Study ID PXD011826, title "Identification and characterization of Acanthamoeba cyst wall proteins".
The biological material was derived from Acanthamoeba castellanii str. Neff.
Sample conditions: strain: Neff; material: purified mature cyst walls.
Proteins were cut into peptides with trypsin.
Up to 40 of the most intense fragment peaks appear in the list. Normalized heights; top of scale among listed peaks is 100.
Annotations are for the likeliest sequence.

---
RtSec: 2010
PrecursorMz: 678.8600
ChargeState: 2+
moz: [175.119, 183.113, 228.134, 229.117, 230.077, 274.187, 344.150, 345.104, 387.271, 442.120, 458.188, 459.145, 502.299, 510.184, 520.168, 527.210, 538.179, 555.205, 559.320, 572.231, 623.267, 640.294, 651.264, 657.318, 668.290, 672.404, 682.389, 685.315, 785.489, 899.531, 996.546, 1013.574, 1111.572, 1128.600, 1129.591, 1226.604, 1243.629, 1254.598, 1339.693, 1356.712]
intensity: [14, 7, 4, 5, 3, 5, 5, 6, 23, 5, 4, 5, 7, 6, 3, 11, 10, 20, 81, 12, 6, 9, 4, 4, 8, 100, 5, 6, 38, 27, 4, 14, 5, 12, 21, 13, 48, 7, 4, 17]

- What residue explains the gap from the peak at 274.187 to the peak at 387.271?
  Between the peaks lies a gap of 113.084, matching leucine or isoleucine (L/I), for which the residue mass is 113.084.

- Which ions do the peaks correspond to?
    175.119 y1 +R
  274.187 y2 +V
  387.271 y3 +L
  502.299 y4 +D
  559.320 y5 +G
  672.404 y6 +L
  785.489 y7 +L
  899.531 y8 +N
  1013.574 y9 +N
  1128.600 y10 +D
  1243.629 y11 +N(deam)
  229.117 b2 +LN(deam)
  458.188 b4 +DN
  572.231 b5 +N
  685.315 b6 +L
  996.546 y9-NH3
  1111.572 y10-NH3
  1226.604 y11-NH3
  555.205 b5-NH3
  668.290 b6-NH3
  657.318 a6
  1356.712 p
  228.134 NL internal
  230.077 DN internal
  345.104 N(deam)DN internal
  459.145 N(deam)DNN internal

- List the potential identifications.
  - LN(deam)DNNLLGDLVR [high]